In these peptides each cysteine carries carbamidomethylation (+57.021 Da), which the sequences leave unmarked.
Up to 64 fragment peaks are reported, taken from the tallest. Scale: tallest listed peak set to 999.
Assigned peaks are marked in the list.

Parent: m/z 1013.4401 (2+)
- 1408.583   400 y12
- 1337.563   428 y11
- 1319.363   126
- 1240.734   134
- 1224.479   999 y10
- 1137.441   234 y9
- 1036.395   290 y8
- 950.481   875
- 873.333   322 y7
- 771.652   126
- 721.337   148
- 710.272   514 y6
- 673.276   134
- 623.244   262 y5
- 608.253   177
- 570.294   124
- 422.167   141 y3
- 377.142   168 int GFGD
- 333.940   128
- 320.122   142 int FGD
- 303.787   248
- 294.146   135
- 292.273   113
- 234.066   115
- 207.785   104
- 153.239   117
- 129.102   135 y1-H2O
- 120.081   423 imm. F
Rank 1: LGFGDQALSTYYSSNCDK (very strong)
Mods: only the fixed ones; Calculated monoisotopic mass: 2024.8786 Da; Precursor error: -6.4 ppm; Cleavages seen: 9 of 17; From protein: Dipeptidyl peptidase 3 (LOC116306260, A0A6P8IXL7); Neutral mass: 2024.866 Da; Specificity: one end was not made by the enzyme

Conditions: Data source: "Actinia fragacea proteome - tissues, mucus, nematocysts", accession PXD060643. The material is from Actinia fragacea. The sample: extract: SDT buffer protein extract, trypsin digest. Digestion of the proteins employed trypsin. Acquisition: HCD on Q Exactive HF.